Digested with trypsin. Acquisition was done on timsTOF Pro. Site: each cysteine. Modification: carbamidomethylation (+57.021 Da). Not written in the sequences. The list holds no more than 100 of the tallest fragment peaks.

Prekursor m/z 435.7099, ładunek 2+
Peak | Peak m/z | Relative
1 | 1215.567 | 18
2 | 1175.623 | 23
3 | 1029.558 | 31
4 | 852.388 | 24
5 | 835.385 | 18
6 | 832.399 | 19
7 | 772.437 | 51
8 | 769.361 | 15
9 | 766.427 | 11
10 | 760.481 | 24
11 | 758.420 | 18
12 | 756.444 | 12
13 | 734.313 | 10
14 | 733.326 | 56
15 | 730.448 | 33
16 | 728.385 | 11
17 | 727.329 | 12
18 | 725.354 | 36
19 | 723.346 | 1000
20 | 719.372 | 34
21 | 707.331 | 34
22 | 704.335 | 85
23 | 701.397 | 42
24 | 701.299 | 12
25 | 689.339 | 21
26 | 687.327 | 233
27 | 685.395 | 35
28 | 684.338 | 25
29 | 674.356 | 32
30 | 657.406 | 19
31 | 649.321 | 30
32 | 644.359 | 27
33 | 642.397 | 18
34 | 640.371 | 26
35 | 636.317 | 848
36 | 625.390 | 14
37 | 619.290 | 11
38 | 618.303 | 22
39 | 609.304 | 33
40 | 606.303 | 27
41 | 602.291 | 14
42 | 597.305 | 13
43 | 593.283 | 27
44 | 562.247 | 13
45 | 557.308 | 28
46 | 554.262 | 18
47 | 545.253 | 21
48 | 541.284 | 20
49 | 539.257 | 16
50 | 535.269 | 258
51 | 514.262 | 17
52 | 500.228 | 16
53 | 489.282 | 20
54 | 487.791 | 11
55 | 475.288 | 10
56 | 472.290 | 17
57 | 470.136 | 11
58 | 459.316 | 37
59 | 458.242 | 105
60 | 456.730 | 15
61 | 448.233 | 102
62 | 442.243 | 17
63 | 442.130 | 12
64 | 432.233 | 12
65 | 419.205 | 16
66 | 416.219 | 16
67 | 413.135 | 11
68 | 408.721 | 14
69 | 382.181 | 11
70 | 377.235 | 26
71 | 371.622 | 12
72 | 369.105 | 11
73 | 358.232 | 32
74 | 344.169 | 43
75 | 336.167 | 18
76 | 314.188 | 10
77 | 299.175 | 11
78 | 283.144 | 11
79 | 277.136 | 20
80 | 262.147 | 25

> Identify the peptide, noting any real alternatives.
FSTSWSR 0.99

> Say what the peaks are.
y6 723.346, y5 636.317, y4 535.269, y3 448.233, y2 262.147, y5-H2O 618.303, y5-NH3 619.290